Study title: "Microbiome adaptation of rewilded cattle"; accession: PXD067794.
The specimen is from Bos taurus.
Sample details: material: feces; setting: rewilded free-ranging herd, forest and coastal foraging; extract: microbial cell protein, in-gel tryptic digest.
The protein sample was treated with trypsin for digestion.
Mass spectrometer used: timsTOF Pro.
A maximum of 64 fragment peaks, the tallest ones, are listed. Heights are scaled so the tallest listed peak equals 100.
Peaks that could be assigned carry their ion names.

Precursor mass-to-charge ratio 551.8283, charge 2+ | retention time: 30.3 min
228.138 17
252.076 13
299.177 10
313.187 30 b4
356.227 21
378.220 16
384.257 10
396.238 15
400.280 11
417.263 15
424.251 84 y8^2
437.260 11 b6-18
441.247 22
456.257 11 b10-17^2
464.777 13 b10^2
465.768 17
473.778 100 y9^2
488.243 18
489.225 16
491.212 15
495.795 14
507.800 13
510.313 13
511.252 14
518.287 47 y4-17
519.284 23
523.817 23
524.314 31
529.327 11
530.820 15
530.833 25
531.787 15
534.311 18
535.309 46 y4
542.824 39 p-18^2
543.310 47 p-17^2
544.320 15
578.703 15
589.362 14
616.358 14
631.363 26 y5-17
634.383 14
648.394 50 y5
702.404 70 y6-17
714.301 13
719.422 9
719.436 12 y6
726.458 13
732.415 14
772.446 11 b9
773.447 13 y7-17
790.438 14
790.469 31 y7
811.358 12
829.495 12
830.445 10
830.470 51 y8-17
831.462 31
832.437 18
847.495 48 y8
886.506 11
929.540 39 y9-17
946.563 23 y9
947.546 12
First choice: GVVGAALGFRR, probability 99%
PTMs: none | Formula: C49H83N17O12 | Intensity explained: 54% | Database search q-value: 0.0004 | Residues the ladder does not order: G1-V2, G8-F9